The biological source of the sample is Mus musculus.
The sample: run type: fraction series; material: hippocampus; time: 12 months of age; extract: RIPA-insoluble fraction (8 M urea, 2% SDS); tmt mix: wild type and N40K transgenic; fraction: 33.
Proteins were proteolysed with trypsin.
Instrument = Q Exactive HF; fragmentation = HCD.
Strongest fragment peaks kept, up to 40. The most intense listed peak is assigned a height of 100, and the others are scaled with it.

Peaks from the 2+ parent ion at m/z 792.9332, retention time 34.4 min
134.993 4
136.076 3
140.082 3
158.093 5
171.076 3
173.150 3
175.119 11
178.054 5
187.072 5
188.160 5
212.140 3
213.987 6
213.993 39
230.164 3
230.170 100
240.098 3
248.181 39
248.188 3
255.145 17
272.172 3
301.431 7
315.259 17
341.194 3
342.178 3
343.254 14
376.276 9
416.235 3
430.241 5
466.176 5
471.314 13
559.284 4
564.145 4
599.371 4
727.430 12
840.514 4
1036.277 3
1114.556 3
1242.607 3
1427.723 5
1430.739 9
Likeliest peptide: (+229.16)-IQQQLGEEASPR
Confidence: 0.99
Other contenders: n/a
PTMs: a TMT 6/10/11-plex tag on the N-terminus; Molecular formula: C64[13C]4H114N19[15N]O23; Theoretical neutral mass: 1583.8470 Da; Bonds covered: 9 of 11; From protein: Rho guanine nucleotide exchange factor 40 (Arhgef40, Q3UPH7); Position in protein: 950-961; Taxon: Mus musculus; Residues the ladder does not order: G6-E7, A9-S10
Annotated peaks:
230.17 tag ion
315.26 a(1)
255.15 y(2)-NH3
343.25 b(1)
471.31 b(2)
727.43 b(4)
175.12 y(1)
158.09 y(1)-NH3
430.24 y(4)
840.51 b(5)
599.37 b(3)
559.28 y(5)
272.17 y(2)
1242.61 y(11)
1114.56 y(10)
341.19 y(3)-H2O
342.18 y(3)-NH3